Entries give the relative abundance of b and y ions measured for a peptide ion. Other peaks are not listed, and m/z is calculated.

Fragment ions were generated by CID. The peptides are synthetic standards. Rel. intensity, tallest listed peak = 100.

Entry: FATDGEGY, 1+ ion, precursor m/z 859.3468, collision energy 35
<pre>
• 320.16 (I=6) b3
• 368.15 (I=3) y3
• 425.17 (I=10) y4
• 435.19 (I=35) b4
• 492.21 (I=11) b5
• 540.19 (I=24) y5
• 621.25 (I=100) b6
• 641.24 (I=85) y6
• 678.27 (I=65) b7
• 712.28 (I=5) y7
</pre>

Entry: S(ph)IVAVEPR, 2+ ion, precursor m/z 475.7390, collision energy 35
<pre>
• 175.12 (I=4) y1
• 272.17 (I=23) y2
• 281.09 (I=6) b2
• 335.70 (I=3) y6 2+
• 380.16 (I=38) b3
• 401.21 (I=100) y3
• 451.20 (I=21) b4
• 500.28 (I=26) y4
• 550.26 (I=67) b5
• 571.32 (I=49) y5
• 670.39 (I=16) y6
• 679.31 (I=7) b6
</pre>

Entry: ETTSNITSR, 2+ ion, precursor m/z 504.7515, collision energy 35
<pre>
• 175.12 (I=3) y1
• 231.10 (I=3) b2
• 262.15 (I=21) y2
• 295.67 (I=4) y5 2+
• 363.20 (I=100) y3
• 389.71 (I=10) y7 2+
• 476.28 (I=21) y4
• 590.33 (I=13) y5
• 646.30 (I=2) b6
• 677.36 (I=8) y6
• 778.41 (I=11) y7
</pre>

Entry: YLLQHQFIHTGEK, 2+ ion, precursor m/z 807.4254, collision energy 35
<pre>
• 276.16 (I=2) y2
• 277.15 (I=24) b2
• 333.18 (I=13) y3
• 342.69 (I=1) y6 2+
• 390.24 (I=9) b3
• 416.22 (I=3) y7 2+
• 434.22 (I=38) y4
• 518.30 (I=11) b4
• 522.29 (I=2) b8 2+
• 548.78 (I=22) y9 2+
• 571.28 (I=52) y5
• 590.82 (I=6) b9 2+
• 612.81 (I=9) y10 2+
• 641.34 (I=7) b10 2+
• 655.36 (I=37) b5
• 669.35 (I=79) y11 2+
• 684.37 (I=32) y6
• 725.89 (I=26) y12 2+
• 734.37 (I=78) b12 2+
• 783.41 (I=38) b6
• 831.44 (I=54) y7
• 930.48 (I=27) b7
• 959.49 (I=48) y8
• 1043.57 (I=59) b8
• 1096.55 (I=100) y9
• 1180.63 (I=33) b9
• 1224.61 (I=19) y10
• 1281.67 (I=12) b10
• 1337.70 (I=8) y11
• 1338.70 (I=9) b11
• 1450.78 (I=2) y12
• 1467.74 (I=6) b12
</pre>

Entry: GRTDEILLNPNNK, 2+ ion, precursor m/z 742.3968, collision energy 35
<pre>
• 261.16 (I=4) y2
• 375.20 (I=3) y3
• 430.20 (I=15) b4
• 472.25 (I=38) y4
• 555.30 (I=2) b10 2+
• 559.25 (I=11) b5
• 586.29 (I=21) y5
• 612.32 (I=2) b11 2+
• 669.34 (I=2) b12 2+
• 672.33 (I=13) b6
• 699.38 (I=10) y6
• 713.89 (I=5) y12 2+
• 785.42 (I=21) b7
• 812.46 (I=9) y7
• 898.50 (I=55) b8
• 925.55 (I=6) y8
• 1012.54 (I=100) b9
• 1054.59 (I=15) y9
• 1109.59 (I=2) b10
• 1169.62 (I=1) y10
• 1223.64 (I=10) b11
• 1270.66 (I=2) y11
• 1337.68 (I=6) b12
</pre>

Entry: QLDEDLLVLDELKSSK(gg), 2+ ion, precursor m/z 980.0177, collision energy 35
<pre>
• 348.19 (I=8) y2
• 357.18 (I=3) b3
• 435.22 (I=21) y3
• 486.22 (I=4) b4
• 517.28 (I=1) y8 2+
• 563.31 (I=32) y4
• 566.81 (I=4) y9 2+
• 601.25 (I=5) b5
• 623.36 (I=1) y10 2+
• 676.40 (I=19) y5
• 679.90 (I=8) y11 2+
• 714.33 (I=4) b6
• 737.41 (I=5) y12 2+
• 801.93 (I=12) y13 2+
• 805.44 (I=33) y6
• 806.43 (I=12) b14 2+
• 827.41 (I=11) b7
• 849.94 (I=4) b15 2+
• 859.45 (I=12) y14 2+
• 920.47 (I=60) y7
• 926.48 (I=25) b8
• 1033.55 (I=100) y8
• 1039.57 (I=8) b9
• 1132.62 (I=57) y9
• 1154.59 (I=6) b10
• 1245.70 (I=24) y10
• 1283.64 (I=5) b11
• 1358.79 (I=12) y11
• 1396.72 (I=9) b12
• 1473.82 (I=4) y12
• 1524.82 (I=4) b13
• 1602.86 (I=2) y13
• 1611.85 (I=3) b14
• 1698.88 (I=6) b15
• 1717.89 (I=2) y14
</pre>

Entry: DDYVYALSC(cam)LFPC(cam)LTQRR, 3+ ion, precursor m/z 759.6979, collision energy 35
<pre>
• 394.12 (I=10) b3
• 465.75 (I=8) y7 2+
• 493.19 (I=9) b4
• 539.28 (I=10) y8 2+
• 595.83 (I=2) y9 2+
• 656.26 (I=5) b5
• 675.84 (I=13) y10 2+
• 719.36 (I=15) y11 2+
• 727.29 (I=5) b6
• 775.90 (I=18) y12 2+
• 811.42 (I=31) y13 2+
• 840.38 (I=6) b7
• 892.95 (I=100) y14 2+
• 927.41 (I=3) b8
• 942.48 (I=21) y15 2+
• 1024.02 (I=8) y16 2+
• 1200.52 (I=1) b10
• 1347.59 (I=1) b11
</pre>

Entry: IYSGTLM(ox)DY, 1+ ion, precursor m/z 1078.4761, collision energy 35
<pre>
• 364.19 (I=2) b3
• 444.14 (I=25) y3
• 522.26 (I=7) b5
• 557.23 (I=21) y4
• 635.34 (I=25) b6
• 658.28 (I=7) y5
• 715.30 (I=13) y6
• 782.38 (I=25) b7
• 802.33 (I=100) y7
• 897.40 (I=74) b8
• 965.39 (I=10) y8
</pre>

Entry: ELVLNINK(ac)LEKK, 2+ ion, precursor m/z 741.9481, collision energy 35
<pre>
• 243.13 (I=14) b2
• 275.21 (I=13) y2
• 342.20 (I=15) b3
• 404.25 (I=7) y3
• 455.29 (I=5) b4
• 457.79 (I=1) y7 2+
• 514.81 (I=11) y8 2+
• 517.33 (I=10) y4
• 569.33 (I=5) b5
• 571.35 (I=57) y9 2+
• 620.88 (I=71) y10 2+
• 668.90 (I=2) b11 2+
• 677.43 (I=20) y11 2+
• 682.41 (I=6) b6
• 687.44 (I=12) y5
• 796.46 (I=2) b7
• 801.48 (I=62) y6
• 914.57 (I=41) y7
• 966.56 (I=10) b8
• 1028.61 (I=100) y8
• 1079.65 (I=5) b9
• 1141.69 (I=61) y9
• 1208.69 (I=18) b10
• 1240.76 (I=13) y10
• 1336.78 (I=5) b11
• 1353.85 (I=1) y11
</pre>

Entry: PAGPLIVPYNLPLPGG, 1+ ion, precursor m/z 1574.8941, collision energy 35
<pre>
• 549.34 (I=8) b6
• 553.33 (I=2) y6
• 648.41 (I=31) b7
• 667.38 (I=3) y7
• 745.46 (I=2) b8
• 908.52 (I=13) b9
• 927.49 (I=87) y9
• 1022.57 (I=13) b10
• 1026.56 (I=21) y10
• 1135.65 (I=100) b11
• 1139.65 (I=2) y11
• 1232.70 (I=3) b12
• 1345.79 (I=59) b13
• 1349.78 (I=5) y13
• 1406.80 (I=24) y14
• 1442.84 (I=2) b14
• 1499.86 (I=7) b15
</pre>

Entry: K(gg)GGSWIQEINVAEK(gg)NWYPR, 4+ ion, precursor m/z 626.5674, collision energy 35
<pre>
• 272.17 (I=12) y2
• 300.17 (I=4) b2
• 311.16 (I=2) y4 2+
• 315.65 (I=1) b5 2+
• 326.50 (I=2) y6 3+
• 357.19 (I=4) b3
• 368.18 (I=2) y5 2+
• 369.52 (I=2) y7 3+
• 372.20 (I=23) b6 2+
• 393.20 (I=2) y8 3+
• 426.22 (I=3) y9 3+
• 435.24 (I=36) y3
• 436.22 (I=35) b7 2+
• 444.22 (I=3) b4
• 464.23 (I=3) y10 3+
• 489.25 (I=7) y6 2+
• 500.75 (I=37) b8 2+
• 501.93 (I=12) y11 3+
• 544.94 (I=9) y12 3+
• 553.77 (I=18) y7 2+
• 557.29 (I=35) b9 2+
• 587.63 (I=53) y13 3+
• 589.29 (I=41) y8 2+
• 590.30 (I=25) b14 3+
• 614.31 (I=19) b10 2+
• 621.31 (I=5) y4
• 630.30 (I=17) b5
• 638.83 (I=12) y9 2+
• 663.84 (I=23) b11 2+
• 687.35 (I=21) y15 3+
• 690.34 (I=31) b16 3+
• 695.85 (I=48) y10 2+
• 699.36 (I=9) b12 2+
• 716.36 (I=1) y16 3+
• 735.36 (I=8) y5
• 743.38 (I=41) b6
• 744.70 (I=30) b17 3+
• 752.39 (I=59) y11 2+
• 754.37 (I=6) y18 3+
• 763.88 (I=6) b13 2+
• 777.05 (I=4) b18 3+
• 816.91 (I=100) y12 2+
• 871.44 (I=7) b7
• 880.94 (I=46) y13 2+
• 884.95 (I=8) b14 2+
• 937.48 (I=2) y14 2+
• 941.97 (I=9) b15 2+
• 977.50 (I=1) y6
• 1000.48 (I=7) b8
• 1035.01 (I=3) b16 2+
• 1106.54 (I=1) y7
</pre>